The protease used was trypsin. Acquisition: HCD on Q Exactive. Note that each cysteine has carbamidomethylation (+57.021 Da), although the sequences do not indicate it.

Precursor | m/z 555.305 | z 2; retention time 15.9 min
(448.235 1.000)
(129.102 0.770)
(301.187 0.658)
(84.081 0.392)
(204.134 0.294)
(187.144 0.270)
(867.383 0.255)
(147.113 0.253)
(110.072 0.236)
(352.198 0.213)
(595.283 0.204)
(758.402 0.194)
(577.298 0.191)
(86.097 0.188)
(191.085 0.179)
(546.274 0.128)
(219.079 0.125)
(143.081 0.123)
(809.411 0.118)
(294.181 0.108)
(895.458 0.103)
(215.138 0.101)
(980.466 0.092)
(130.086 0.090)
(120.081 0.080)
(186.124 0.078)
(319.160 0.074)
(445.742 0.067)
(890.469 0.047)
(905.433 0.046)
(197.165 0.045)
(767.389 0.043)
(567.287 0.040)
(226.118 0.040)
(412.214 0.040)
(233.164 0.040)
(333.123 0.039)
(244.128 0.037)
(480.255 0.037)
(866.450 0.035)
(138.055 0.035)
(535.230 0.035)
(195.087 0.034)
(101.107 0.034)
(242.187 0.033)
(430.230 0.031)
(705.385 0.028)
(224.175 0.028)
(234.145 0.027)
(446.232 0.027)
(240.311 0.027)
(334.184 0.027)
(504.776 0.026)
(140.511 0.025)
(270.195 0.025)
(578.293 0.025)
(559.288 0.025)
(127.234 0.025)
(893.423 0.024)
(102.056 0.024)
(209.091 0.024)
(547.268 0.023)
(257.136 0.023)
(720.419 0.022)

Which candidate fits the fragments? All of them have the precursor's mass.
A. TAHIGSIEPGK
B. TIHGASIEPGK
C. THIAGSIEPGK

Answer: B
In terms of matched b and y ions, the counts are 8 for A, 13 for B and 10 for C.

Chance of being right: 0.90
Peaks accounted for:
| m/z | ion |
|---|---|
| 84.081 | immonium K-NH3 |
| 86.097 | immonium L/I |
| 101.107 | immonium K |
| 102.056 | immonium E |
| 110.072 | immonium H |
| 129.102 | y1-H2O |
| 130.086 | y1-NH3 |
| 147.113 | y1 |
| 186.124 | y2-H2O |
| 187.144 | a2 |
| 195.087 | int. HG |
| 204.134 | y2 |
| 215.138 | b2 |
| 301.187 | y3 |
| 334.184 | b3-H2O |
| 352.198 | b3 |
| 412.214 | y4-H2O |
| 430.230 | y4 |
| 448.235 | y9 2+ |
| 480.255 | b5 |
| 504.776 | y10 2+ |
| 567.287 | b6 |
| 758.402 | y8 |
| 809.411 | b8 |
| 895.458 | y9 |